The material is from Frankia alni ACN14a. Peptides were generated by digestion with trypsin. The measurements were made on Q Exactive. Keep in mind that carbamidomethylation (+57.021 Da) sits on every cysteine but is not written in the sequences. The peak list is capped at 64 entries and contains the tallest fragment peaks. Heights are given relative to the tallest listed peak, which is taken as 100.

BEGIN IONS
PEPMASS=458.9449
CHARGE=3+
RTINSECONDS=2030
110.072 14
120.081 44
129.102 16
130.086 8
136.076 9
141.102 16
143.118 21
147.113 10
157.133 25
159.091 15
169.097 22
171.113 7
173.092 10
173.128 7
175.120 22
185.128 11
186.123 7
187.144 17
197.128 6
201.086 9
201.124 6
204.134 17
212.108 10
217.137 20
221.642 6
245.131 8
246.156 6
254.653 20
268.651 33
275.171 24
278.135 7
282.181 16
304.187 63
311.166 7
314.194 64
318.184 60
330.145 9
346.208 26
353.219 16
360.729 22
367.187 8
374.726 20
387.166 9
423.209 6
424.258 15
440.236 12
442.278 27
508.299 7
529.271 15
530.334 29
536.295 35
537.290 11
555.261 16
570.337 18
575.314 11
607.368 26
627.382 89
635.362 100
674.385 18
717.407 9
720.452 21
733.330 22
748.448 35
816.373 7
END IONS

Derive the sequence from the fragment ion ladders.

Precursor m/z 458.9449, charge 3+, neutral mass 1373.813 Da.

y-ion ladder, read starting at the C-terminus, from H2O plus a proton (19.018):
y1 147.113: +128.095 = K
y2 204.134: +57.021 = G
y3 275.171: +71.037 = A
y4 346.208: +71.037 = A
y6 530.334: +184.126 = a gap consistent with A + L/I
y7 627.382: +97.048 = P
Gap from the last y ion to MH+: 747.44 = an unresolved gap

b series | from N-terminus | start H+ (1.007):
b 423.209: +422.202 = an unresolved gap
b 536.295: +113.086 = L/I
b 635.362: +99.067 = V
b 748.448: +113.086 = L/I

Result: [422.202]LVLP[184.126]AAGK, incomplete where a mass is shown. Any L could be I.

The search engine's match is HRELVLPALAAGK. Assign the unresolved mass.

- HRE: calculated 422.203, observed 422.202
- AL: calculated 184.121, observed 184.126
Its calculated mass is 1373.814 Da, and the precursor gives 1373.813.

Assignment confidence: near certain, 99%
Peak annotations: y1 at 147.113 | y2 at 204.134 | y3 at 275.171 | y4 at 346.208 | y6 at 530.334 | y7 at 627.382 | y7²⁺ at 314.194 | b3 at 423.209 | b3²⁺ at 212.108 | b4 at 536.295 | b4²⁺ at 268.651 | b5 at 635.362 | b5²⁺ at 318.184 | b6 at 748.448 | b6²⁺ at 374.726 | y1-H2O at 129.102 | y1-NH3 at 130.086 | y2-H2O at 186.123 | a4 at 508.299 | a5 at 607.368 | a6 at 720.452 | int PA-CO at 141.102 | int AL-CO at 157.133 | int PA at 169.097 | int AL at 185.128 | int LPA at 282.181 | int PALA at 353.219 | int PALAA at 424.258 | imm H at 110.072